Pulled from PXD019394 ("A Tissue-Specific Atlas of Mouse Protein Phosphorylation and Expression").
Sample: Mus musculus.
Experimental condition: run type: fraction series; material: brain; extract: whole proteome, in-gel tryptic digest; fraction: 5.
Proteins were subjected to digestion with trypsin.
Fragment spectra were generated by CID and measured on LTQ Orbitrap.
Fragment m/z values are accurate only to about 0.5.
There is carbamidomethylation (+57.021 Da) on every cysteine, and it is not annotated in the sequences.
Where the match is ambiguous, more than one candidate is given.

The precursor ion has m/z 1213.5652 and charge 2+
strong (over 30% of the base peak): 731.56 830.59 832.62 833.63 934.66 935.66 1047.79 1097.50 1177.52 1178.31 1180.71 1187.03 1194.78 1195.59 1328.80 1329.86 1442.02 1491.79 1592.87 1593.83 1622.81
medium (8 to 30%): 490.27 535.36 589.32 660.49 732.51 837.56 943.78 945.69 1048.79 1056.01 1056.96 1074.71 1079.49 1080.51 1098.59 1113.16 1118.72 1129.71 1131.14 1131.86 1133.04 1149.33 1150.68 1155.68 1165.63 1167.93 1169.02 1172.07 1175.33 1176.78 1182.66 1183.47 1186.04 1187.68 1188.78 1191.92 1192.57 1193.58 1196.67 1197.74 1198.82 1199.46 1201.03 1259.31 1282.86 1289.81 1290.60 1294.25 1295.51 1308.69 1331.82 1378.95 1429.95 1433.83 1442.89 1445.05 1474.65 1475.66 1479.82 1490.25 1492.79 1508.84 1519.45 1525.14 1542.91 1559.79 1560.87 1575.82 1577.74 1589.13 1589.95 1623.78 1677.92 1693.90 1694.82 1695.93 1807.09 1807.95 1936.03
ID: TASEMVLADDN[Deamidated]FSTIVAAVEEGR
Confidence: 75%
Close rivals: TASEMVLADDNFSTIVAAVEEGR as its M+1 isotope 10%
Either deamidation, or the instrument picked a heavier isotope.
Observed mass: 2425.116 Da
Matched peaks under the best match: 731.56 -> y7 | 830.59 -> y8 | 1694.82 -> y16 | 1131.86 -> y11 | 660.49 -> y6 | 490.27 -> y4 | 589.32 -> y5 | 1133.04 -> y11 iso1 | 1677.92 -> b16-H2O or y16-NH3 | 1295.51 -> b12 | 1508.84 -> y14 | 943.78 -> y9